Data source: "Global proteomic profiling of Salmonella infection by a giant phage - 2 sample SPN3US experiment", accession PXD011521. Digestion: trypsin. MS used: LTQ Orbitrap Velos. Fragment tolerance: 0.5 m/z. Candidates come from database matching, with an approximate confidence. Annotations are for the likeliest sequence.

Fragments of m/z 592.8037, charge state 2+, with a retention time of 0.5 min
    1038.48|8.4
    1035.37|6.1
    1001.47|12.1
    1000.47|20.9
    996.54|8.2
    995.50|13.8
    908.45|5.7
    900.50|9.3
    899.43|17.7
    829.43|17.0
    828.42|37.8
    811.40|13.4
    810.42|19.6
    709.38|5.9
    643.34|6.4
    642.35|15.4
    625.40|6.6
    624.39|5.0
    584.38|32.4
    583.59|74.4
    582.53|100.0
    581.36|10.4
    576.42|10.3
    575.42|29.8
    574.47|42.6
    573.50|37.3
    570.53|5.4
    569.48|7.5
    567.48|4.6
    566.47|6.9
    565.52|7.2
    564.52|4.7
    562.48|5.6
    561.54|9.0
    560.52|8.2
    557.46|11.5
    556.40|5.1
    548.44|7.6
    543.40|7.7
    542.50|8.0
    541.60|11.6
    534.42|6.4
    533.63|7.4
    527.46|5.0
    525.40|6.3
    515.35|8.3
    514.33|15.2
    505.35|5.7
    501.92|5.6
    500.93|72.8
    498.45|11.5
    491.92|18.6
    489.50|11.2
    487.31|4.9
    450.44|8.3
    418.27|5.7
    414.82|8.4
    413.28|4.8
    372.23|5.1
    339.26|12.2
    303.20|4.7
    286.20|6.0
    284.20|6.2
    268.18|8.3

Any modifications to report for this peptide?
No, none.

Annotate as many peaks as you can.
284.20 [y2 +HK] | 413.28 [y3 +E] | 514.33 [y4 +T] | 642.35 [y5 +Q] | 828.42 [y6 +W] | 414.82 [y6^2] | 899.43 [y7 +A] | 450.44 [y7^2] | 1000.47 [y8 +T] | 500.93 [y8^2] | 557.46 [y9^2 +L] | 286.20 [b3 +ALT] | 1038.48 [b9] | 624.39 [y5-H2O] | 625.40 [y5-NH3] | 810.42 [y6-H2O] | 491.92 [y8-H2O^2] | 268.18 [b3-H2O] | 339.26 [b4-H2O] | 525.40 [b5-H2O] | 829.43 [y6 13C] | 900.50 [y7 13C] | 1001.47 [y8 13C]

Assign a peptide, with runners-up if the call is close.
ALTAWQTEHK, 99%

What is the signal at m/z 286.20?
Ion b3 is the peak at m/z 286.20: the first 3 residues (ALT), charge 1+.

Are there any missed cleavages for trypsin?
No missed cleavages.